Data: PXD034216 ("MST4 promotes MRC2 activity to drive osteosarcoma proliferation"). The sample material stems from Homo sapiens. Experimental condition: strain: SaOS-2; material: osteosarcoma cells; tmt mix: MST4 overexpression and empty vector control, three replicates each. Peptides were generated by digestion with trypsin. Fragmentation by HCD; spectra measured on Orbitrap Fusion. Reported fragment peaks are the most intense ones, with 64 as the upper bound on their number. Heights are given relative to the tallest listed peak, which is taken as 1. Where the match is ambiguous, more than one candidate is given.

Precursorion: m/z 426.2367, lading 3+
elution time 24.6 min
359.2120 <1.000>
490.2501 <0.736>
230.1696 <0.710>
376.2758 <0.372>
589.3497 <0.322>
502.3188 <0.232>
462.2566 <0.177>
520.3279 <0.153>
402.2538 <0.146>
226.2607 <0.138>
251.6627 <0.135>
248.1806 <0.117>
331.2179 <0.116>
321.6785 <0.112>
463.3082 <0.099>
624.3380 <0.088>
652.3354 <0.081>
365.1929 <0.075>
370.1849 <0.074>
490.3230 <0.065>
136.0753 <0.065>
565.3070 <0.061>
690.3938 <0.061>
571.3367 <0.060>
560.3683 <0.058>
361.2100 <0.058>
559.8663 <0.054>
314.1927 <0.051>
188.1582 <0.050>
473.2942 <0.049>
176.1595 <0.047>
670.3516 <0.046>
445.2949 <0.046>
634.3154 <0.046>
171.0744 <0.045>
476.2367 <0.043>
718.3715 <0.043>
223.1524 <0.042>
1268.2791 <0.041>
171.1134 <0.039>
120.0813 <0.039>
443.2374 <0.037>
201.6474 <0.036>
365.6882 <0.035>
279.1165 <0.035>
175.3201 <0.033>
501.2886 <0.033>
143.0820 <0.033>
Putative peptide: not identified